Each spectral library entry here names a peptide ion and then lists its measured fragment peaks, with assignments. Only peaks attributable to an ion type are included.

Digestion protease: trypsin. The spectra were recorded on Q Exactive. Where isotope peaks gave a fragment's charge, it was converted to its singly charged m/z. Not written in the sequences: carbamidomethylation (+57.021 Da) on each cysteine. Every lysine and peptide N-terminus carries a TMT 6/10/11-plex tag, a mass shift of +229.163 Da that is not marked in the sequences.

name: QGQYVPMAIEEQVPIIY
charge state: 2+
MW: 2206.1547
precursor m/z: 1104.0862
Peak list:
136.076   3 = Imm-Y
183.149   52 = internal-PI-CO
201.105   4 = internal-PM-CO
211.144   50 = internal-PI
229.100   10 = internal-PM
230.170   15 = cleaved tag
240.098   4 = internal-EQ-H2O
243.134   4 = internal-IE
258.108   4 = internal-EQ
295.165   14 = y2
300.137   25 = internal-PMA
324.228   10 = internal-PII
358.228   7 = b1
369.140   4 = internal-EEQ-H2O
387.151   3 = internal-EEQ
413.221   6 = internal-PMAI
505.302   6 = y4
515.316   5 = a3
542.265   6 = internal-PMAIE
543.309   28 = b3
671.307   4 = internal-PMAIEE
678.377   16 = a4
706.372   62 = b4
777.445   18 = a5
805.440   100 = b5
902.493   13 = b6
1033.533   10 = b7
1217.654   6 = b9
Reliability: 99%